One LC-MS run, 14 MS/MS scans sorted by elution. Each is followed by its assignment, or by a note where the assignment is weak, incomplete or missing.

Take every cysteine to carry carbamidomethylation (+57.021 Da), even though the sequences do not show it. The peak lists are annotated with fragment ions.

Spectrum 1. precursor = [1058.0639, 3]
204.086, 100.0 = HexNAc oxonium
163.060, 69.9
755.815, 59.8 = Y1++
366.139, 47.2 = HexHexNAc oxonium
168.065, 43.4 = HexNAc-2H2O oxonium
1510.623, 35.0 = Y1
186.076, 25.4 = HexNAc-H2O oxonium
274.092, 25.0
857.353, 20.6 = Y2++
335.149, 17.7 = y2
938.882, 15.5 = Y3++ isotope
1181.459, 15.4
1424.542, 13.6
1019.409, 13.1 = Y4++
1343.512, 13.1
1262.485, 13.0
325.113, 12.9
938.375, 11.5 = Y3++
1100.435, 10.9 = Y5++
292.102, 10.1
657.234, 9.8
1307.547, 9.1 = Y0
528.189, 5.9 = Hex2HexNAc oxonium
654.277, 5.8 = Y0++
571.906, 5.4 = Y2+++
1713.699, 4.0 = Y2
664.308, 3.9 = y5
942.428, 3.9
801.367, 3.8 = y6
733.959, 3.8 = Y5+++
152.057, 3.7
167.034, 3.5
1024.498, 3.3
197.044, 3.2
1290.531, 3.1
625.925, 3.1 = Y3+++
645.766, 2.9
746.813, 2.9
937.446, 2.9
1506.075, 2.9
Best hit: SNSSMHITDCR with an N-glycan of about 1865 Da, composition not settled
Reliability: highly likely

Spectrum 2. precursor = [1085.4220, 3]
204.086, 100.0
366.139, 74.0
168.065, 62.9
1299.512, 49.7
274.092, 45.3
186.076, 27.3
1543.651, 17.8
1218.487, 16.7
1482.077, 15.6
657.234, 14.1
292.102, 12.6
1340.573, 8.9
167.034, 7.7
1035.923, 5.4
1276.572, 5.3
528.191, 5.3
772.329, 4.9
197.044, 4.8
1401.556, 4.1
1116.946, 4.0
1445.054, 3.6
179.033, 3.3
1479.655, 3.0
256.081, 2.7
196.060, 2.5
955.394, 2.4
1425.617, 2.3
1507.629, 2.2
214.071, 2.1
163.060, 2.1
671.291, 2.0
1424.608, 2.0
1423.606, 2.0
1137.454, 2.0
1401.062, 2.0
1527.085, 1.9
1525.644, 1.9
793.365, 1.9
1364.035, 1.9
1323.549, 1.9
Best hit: unidentified

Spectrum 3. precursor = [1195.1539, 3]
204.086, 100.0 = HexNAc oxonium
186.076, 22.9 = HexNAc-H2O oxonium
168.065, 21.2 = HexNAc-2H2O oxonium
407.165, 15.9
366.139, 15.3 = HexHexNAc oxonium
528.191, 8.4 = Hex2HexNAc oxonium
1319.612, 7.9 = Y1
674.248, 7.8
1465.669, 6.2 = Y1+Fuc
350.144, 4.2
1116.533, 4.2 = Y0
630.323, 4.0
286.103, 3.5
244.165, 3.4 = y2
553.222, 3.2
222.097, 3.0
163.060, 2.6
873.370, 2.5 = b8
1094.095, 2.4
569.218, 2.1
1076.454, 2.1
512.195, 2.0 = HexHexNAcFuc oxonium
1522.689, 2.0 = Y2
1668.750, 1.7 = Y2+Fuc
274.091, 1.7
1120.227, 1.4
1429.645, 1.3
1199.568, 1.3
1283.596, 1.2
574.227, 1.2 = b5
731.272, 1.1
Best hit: NECGILADPK carrying about 2467 Da of N-glycan of unsettled composition
Reliability: highly likely

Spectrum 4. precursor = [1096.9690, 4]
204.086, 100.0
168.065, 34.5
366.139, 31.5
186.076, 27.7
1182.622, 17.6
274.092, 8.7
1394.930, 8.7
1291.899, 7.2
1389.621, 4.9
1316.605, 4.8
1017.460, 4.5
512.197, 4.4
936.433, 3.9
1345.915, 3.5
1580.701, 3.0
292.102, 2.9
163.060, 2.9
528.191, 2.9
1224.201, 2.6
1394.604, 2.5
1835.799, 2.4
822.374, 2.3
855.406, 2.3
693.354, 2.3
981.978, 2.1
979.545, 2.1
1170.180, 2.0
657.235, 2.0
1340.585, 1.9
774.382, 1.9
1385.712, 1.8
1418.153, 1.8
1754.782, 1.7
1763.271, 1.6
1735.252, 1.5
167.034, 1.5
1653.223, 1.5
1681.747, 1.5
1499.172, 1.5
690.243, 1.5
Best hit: none found

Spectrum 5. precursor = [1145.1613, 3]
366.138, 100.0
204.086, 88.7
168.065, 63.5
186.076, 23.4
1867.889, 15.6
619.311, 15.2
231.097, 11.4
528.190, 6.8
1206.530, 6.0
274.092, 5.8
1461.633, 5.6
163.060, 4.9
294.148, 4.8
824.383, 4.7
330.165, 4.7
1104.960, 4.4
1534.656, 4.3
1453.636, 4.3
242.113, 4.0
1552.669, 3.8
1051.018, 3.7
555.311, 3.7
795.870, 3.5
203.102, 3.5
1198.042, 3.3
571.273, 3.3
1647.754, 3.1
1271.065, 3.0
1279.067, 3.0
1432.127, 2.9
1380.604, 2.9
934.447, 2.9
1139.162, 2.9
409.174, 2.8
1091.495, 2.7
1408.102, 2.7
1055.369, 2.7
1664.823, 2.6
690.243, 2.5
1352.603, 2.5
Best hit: not identified

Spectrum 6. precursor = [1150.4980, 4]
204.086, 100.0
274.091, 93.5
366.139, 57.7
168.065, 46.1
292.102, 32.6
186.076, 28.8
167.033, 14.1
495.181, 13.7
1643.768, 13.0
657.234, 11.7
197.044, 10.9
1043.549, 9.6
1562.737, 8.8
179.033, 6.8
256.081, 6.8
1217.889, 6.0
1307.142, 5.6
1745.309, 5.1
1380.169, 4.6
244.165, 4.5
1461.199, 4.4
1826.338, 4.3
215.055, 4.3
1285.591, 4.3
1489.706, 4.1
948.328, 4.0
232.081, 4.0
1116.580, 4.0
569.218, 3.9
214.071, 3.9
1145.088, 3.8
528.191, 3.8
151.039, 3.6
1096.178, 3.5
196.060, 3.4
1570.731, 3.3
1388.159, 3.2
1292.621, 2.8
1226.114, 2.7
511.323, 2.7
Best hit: no peptide assigned

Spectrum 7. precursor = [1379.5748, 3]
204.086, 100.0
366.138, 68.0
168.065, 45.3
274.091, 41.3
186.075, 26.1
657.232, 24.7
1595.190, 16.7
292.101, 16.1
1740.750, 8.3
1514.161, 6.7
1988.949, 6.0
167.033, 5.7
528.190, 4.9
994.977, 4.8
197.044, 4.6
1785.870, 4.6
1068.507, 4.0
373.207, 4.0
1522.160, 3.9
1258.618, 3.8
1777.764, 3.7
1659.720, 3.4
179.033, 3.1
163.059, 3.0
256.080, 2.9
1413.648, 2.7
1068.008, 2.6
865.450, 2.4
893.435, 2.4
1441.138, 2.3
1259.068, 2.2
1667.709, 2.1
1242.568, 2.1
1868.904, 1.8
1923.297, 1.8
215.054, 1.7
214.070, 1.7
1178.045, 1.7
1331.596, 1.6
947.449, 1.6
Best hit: not identified

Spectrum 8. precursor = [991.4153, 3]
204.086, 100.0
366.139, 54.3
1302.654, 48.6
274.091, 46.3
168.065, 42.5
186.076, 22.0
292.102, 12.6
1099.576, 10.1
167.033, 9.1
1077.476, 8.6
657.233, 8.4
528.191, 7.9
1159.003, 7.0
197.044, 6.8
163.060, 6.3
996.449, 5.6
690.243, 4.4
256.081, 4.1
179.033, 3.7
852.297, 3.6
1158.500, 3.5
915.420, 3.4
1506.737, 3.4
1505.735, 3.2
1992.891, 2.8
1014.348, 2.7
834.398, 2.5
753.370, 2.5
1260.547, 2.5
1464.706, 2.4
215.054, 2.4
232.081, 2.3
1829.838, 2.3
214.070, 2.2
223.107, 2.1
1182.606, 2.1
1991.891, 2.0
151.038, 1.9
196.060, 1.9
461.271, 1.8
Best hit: no reliable match

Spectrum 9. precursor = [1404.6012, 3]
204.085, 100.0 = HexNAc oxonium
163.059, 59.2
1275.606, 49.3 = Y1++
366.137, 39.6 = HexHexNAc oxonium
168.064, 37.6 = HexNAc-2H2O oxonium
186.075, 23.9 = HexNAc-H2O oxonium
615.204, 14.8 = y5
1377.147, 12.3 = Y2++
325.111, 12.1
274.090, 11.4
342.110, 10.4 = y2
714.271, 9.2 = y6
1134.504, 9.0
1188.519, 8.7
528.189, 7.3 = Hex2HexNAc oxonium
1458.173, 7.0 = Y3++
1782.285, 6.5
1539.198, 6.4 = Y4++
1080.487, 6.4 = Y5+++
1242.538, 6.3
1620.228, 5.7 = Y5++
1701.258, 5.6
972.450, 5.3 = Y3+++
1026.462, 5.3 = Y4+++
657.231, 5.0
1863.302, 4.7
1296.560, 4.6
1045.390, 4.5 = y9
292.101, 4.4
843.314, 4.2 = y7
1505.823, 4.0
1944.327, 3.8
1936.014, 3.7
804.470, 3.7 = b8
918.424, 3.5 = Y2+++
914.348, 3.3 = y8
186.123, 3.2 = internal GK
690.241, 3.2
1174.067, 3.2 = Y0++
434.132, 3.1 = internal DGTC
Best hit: LAGKPTHVNVSVVMAEVDGTCY carrying about 1865 Da of N-glycan of unsettled composition
Reliability: highly likely

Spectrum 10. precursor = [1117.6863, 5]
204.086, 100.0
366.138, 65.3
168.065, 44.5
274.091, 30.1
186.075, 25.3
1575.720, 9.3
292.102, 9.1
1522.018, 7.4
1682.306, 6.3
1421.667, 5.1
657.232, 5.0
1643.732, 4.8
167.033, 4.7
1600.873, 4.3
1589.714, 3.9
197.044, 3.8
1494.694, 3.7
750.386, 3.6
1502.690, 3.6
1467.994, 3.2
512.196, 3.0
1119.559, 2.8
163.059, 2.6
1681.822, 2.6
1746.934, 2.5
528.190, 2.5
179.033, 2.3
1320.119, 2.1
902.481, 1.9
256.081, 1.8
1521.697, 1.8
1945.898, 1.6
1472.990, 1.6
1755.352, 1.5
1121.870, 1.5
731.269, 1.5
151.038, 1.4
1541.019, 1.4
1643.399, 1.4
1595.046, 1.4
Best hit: not identified

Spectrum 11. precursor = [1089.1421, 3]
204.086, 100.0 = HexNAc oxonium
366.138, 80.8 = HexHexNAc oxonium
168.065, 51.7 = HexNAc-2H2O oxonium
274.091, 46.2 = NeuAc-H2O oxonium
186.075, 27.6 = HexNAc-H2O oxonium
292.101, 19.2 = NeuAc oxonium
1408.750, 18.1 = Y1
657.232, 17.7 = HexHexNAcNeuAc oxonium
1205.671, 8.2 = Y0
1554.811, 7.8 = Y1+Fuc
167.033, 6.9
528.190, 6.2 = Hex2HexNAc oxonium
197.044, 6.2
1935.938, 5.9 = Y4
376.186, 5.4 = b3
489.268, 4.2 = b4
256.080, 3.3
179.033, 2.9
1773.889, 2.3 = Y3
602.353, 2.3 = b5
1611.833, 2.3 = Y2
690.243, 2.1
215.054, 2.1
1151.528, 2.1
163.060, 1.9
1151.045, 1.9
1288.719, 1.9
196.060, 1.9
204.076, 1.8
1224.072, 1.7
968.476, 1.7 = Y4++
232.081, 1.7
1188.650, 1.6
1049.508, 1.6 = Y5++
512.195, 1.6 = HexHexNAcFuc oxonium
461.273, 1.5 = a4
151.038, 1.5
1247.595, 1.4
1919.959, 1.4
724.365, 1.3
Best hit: LDFIILN[Glycan:HexNAc4Hex5Fuc1NeuAc1]ETK
Reliability: highly likely
Backbone bonds with an ion: 3 of 9

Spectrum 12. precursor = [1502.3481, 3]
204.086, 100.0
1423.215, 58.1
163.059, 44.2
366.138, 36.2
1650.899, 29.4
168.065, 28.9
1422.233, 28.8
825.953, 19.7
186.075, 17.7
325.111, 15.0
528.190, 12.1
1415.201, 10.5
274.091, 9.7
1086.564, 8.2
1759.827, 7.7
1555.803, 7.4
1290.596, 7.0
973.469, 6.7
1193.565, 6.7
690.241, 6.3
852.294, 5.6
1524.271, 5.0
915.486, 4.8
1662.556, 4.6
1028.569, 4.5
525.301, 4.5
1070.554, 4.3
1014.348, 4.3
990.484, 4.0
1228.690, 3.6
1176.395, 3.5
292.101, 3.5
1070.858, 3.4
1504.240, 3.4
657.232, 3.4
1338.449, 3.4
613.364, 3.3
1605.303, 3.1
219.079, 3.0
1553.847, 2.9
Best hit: no reliable match

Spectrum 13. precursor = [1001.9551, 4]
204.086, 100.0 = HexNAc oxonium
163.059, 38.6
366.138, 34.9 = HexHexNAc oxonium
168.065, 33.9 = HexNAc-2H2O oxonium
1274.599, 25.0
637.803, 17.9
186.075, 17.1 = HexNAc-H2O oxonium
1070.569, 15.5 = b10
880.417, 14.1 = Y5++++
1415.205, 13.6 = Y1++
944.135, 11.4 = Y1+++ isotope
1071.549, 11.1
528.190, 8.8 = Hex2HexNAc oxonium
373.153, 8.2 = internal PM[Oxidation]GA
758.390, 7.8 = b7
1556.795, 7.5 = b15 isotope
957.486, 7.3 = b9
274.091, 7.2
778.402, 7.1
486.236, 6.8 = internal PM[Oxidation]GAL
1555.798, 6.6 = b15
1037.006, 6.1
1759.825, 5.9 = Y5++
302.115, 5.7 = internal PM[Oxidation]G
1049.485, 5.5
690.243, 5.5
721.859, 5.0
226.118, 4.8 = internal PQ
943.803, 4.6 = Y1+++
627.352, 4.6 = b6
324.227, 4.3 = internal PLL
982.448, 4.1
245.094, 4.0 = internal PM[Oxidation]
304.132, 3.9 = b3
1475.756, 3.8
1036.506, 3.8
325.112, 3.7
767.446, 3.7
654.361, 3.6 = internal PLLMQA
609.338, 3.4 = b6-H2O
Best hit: MATPLLMQALPM[Oxidation]GALPQGPMQNATK carrying about 1378 Da of N-glycan of unsettled composition
Reliability: highly likely

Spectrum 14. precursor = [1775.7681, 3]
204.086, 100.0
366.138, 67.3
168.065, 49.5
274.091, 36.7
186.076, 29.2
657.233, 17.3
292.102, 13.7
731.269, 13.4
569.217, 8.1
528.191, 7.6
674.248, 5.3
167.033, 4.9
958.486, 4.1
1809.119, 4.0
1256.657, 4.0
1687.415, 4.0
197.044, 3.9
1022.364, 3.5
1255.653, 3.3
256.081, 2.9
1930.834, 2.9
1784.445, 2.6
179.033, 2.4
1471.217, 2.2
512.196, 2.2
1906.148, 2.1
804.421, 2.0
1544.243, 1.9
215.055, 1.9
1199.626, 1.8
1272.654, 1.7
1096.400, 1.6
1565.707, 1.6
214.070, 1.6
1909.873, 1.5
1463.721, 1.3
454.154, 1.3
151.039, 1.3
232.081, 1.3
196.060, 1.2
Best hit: unknown

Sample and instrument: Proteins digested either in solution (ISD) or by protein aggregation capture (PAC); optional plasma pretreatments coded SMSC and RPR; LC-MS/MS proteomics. Enzymatic digestion was performed using trypsin. Note that fragmentation was by HCD.